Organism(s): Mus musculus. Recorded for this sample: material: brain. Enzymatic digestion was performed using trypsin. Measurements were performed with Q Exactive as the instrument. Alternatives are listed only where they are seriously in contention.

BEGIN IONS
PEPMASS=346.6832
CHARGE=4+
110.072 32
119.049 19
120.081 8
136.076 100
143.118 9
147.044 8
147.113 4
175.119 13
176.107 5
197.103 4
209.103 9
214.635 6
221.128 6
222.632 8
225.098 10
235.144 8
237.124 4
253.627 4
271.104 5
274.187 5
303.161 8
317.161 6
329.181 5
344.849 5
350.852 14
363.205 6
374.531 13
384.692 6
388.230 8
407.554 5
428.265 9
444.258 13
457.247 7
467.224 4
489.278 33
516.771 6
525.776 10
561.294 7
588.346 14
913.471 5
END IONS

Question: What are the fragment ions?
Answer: 175.119 y1 +R | 274.187 y2 +V | 388.230 y3 +N | 489.278 y4 +T | 588.346 y5 +V | 363.205 y6(2+) +H | 457.247 y8(2+) +ST | 525.776 y9(2+) +H | 350.852 y9(3+) | 561.294 y10(2+) +A | 374.531 y10(3+) | 407.554 y11(3+) +V | 516.771 y9-H2O(2+) | 235.144 a2 | 197.103 internal HS-CO | 209.103 internal AH | 225.098 internal HS | 110.072 imm(H) | 136.076 imm(Y)

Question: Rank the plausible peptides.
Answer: YVAHSTHVTNVR (confidence 0.99)